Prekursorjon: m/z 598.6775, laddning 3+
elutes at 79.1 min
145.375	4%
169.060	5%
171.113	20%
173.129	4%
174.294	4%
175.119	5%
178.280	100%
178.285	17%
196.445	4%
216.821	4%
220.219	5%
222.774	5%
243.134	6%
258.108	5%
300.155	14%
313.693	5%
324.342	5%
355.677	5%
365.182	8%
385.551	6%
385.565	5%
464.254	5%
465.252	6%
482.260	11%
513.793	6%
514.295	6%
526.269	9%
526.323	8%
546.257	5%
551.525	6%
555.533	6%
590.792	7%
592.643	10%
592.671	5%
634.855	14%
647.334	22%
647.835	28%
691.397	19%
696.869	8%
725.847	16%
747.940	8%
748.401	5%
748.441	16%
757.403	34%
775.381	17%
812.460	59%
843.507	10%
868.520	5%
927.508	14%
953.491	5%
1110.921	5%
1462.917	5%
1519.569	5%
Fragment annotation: y1 at 175.119; y6 at 757.403; y8 at 927.508; y8(2+) at 464.254; y9(2+) at 513.793; y11(2+) at 634.855; y12(2+) at 691.397; y13(2+) at 747.940; y14(2+) at 812.460; b2 at 171.113; b3 at 300.155; b5 at 526.323; p-H2O(3+) at 592.671; y9(2+) 13C at 514.295
First choice: AVELLELVGIPMPEKR (very strong)
PTMs: none
Monoisotopic mass: 1793.0121 Da
Bond coverage: 8 of 15
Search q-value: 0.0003
Protein match: Oligopeptide transport ATP-binding protein OppD (oppD, P24136)
Taxon: Bacillus subtilis
Neutral mass: 1793.011 Da
Order taken from the database: A1-V2, E6-L7, G9-I10, P11-K15

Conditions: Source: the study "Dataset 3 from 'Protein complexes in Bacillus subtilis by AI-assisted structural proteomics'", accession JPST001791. The sample was sourced from Bacillus subtilis subsp. subtilis str. 168. Digestion protease: trypsin. Instrument: Orbitrap Fusion Lumos.